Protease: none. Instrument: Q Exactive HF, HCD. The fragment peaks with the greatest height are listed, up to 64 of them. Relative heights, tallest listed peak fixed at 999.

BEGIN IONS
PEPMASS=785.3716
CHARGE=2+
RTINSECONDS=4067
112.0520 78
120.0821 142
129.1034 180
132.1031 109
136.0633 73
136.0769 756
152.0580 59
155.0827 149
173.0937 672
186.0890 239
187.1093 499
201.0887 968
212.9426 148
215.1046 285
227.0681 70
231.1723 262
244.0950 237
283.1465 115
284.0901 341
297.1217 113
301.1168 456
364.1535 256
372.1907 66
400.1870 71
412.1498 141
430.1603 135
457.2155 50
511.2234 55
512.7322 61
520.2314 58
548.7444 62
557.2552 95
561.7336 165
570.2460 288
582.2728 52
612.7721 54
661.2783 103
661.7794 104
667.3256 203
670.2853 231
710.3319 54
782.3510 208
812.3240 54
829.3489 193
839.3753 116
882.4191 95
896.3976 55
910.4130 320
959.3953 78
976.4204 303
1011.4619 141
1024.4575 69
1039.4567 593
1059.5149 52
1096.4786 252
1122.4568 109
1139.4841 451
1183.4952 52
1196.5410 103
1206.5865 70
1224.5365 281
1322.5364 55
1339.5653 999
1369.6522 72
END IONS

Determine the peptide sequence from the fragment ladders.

The precursor at m/z 785.3716 with charge 2+ has a neutral mass of 1568.729 Da.

Starting from water plus a proton (19.018), the y series reads from the C-terminus:
y1 132.1031: +113.0853 = L/I
y2 231.1723: +99.0692 = V
y 1059.5149: +828.3426 = a gap (residues unknown)
y 1206.5865: +147.0716 = F
y 1369.6522: +163.0657 = Y
Delta mass, final y ion to intact peptide (MH+): 200.08 = maybe A + E; order not shown

b ladder (N-terminus first), start = proton (1.007):
b2 201.0887: +200.0814 = maybe A + E, or C + P; order not shown
b3 364.1535: +163.0648 = Y
b4 511.2234: +147.0699 = F
b5 667.3256: +156.1022 = R
b6 782.3510: +115.0254 = D
b7 910.4130: +128.0620 = Q
b8 1039.4567: +129.0437 = E
b9 1096.4786: +57.0219 = G
b10 1224.5365: +128.0579 = Q
b11 1339.5653: +115.0288 = D
Remainder from the last b ion to MH+ minus water: 212.16 = maybe L/I + V; order not shown

Sequence with mass gaps: [gap 200.0814]YFRDQEGQDVL. L = Leu or Ile.

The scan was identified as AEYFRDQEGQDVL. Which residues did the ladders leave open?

200.0814 = AE (calculated 200.080)
The whole peptide comes to 1568.711 Da, against 1568.729 measured.

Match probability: 99%
Peak annotations:
| m/z | ion |
|---|---|
| 120.0821 | imm(F) |
| 132.1031 | y(1) |
| 136.0769 | imm(Y) |
| 173.0937 | a(2) |
| 186.0890 | internal GQ |
| 187.1093 | internal DV-CO |
| 201.0887 | b(2) |
| 215.1046 | internal DV |
| 231.1723 | y(2) |
| 244.0950 | internal DQ |
| 301.1168 | internal GQD |
| 364.1535 | b(3) |
| 400.1870 | internal GQDV |
| 430.1603 | internal DQEG |
| 511.2234 | b(4) |
| 520.2314 | b(8)++ |
| 548.7444 | b(9)++ |
| 582.2728 | internal YFRD |
| 612.7721 | b(10)++ |
| 661.2783 | b(11)-H2O++ |
| 661.7794 | b(11)-NH3++ |
| 667.3256 | b(5) |
| 670.2853 | b(11)++ |
| 782.3510 | b(6) |
| 882.4191 | a(7) |
| 910.4130 | b(7) |
| 1011.4619 | a(8) |
| 1039.4567 | b(8) |
| 1059.5149 | y(9) |
| 1096.4786 | b(9) |
| 1196.5410 | a(10) |
| 1206.5865 | y(10) |
| 1224.5365 | b(10) |
| 1322.5364 | b(11)-NH3 |
| 1339.5653 | b(11) |
| 1369.6522 | y(11) |